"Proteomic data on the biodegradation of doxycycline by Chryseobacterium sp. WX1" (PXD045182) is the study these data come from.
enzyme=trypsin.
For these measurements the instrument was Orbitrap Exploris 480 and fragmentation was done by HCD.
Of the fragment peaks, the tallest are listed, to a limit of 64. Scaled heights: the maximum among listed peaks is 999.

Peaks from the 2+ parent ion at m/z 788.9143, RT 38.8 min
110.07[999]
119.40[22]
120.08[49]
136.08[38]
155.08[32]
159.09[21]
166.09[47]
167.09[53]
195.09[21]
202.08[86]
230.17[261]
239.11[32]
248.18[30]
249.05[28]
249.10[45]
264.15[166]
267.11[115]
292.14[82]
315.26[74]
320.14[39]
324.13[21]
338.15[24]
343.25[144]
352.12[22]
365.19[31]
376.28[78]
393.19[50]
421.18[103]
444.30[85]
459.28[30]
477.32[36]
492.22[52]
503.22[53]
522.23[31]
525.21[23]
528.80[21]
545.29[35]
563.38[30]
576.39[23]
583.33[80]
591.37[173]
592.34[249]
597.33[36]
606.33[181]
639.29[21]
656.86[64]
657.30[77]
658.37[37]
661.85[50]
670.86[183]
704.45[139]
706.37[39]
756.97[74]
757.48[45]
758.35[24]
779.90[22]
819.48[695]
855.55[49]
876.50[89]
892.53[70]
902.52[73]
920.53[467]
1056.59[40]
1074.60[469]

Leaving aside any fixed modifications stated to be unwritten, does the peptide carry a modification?
Yes. Reportable: a TMT 6/10/11-plex tag on the N-terminus.

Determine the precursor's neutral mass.
That works out to 1575.814 Da: (m/z − 1.00728) × 2.

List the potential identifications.
[+229.1629]-ITFLDTPGHEAF 99%

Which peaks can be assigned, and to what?
110.07 = imm(H); 120.08 = imm(F); 155.08 = PG internal; 166.09 = y1; 167.09 = GH-CO internal; 195.09 = GH internal; 230.17 = whole tag; 239.11 = HE-CO internal; 249.10 = HE-H2O internal; 267.11 = HE internal; 292.14 = PGH internal; 315.26 = a1; 320.14 = HEA-H2O internal; 324.13 = GHE internal; 338.15 = HEA internal; 343.25 = b1; 393.19 = TPGH internal; 421.18 = PGHE internal; 444.30 = b2; 492.22 = PGHEA internal; 503.22 = y4; 563.38 = a3; 591.37 = b3; 597.33 = b9-H2O++; 606.33 = b9++; 639.29 = y6-H2O; 657.30 = y6; 661.85 = b10-H2O++; 670.86 = b10++; 704.45 = b4; 706.37 = b11++; 758.35 = y7; 819.48 = b5; 892.53 = a6; 902.52 = b6-H2O; 920.53 = b6; 1056.59 = b8-H2O; 1074.60 = b8